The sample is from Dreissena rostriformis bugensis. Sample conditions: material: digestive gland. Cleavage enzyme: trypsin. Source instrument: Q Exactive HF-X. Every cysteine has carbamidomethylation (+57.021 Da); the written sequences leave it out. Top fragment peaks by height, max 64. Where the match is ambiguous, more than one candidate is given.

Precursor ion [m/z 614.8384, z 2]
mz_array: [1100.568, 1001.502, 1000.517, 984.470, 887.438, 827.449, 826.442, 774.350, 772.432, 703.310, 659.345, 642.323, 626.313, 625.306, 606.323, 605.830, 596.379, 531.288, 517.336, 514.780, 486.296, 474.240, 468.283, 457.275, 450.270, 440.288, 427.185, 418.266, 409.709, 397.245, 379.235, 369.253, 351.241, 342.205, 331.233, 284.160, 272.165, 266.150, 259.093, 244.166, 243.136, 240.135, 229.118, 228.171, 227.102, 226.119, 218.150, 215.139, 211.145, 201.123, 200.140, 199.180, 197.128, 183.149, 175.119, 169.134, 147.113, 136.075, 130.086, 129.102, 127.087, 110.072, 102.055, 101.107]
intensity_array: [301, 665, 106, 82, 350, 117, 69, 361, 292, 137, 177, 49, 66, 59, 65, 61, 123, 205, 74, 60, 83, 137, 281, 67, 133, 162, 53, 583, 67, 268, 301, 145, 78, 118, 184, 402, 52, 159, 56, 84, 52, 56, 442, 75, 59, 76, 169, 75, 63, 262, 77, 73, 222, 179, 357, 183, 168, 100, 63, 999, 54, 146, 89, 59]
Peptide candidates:
- KVNDLQGALDR [near certain]
Elemental formula: C51H89N17O18
Calculated mass: 1227.6571 Da
Precursor error: +4.1 ppm
Intensity explained: 25%
Bonds covered: 7 of 10
From protein: IF rod domain-containing protein (DPMN_107716, A0A9D4QLA8)
Protein positions: 287-297
Stretches of unproven order: N3-D4, G7-A8, L9-D10
Fragment annotation:
y1+ +R 175.119
y5+ 531.288
y5++ 266.150
y6+ +Q 659.345
y7+ +L 772.432
y9+ +ND 1001.502
y10+ +V 1100.568
b2+ +KV 228.171
b8+ 826.442
y6-NH3+ 642.323
y9-NH3+ 984.470
b2-NH3+ 211.145
a1+ 101.107
p-H2O++ 605.830
p-NH3++ 606.323
Probable co-eluting peptide: VEIIANDQGNR [z=2] - b2+ 229.118, b3+ 342.205, y4+ 474.240, y6+ 703.310, y7+ 774.350, y8+ 887.438, y9+ 1000.517